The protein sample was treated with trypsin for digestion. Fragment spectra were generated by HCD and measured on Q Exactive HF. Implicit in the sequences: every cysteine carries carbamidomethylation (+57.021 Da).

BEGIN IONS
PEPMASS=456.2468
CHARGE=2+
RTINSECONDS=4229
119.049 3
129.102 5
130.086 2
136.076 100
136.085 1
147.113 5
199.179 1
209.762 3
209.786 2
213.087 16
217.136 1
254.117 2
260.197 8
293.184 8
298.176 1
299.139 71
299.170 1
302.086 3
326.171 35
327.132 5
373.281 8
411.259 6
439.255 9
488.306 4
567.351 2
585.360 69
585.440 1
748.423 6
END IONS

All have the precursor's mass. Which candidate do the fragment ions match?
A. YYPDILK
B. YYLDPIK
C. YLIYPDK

YYPDILK, listed as A. The counts of b and y ions that match are 8 for A, 6 for B and 2 for C.

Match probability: 99%
Peak identities: immonium Y = 136.076 | a2 = 299.139 | y5 = 585.360 | internal PDI = 326.171 | internal PD = 213.087 | internal PDIL = 439.255 | y3 = 373.281 | y5^2 = 293.184 | y2 = 260.197 | y6 = 748.423 | y1-H2O = 129.102 | b2 = 327.132 | y1 = 147.113 | y4 = 488.306 | y5-H2O = 567.351 | y1-NH3 = 130.086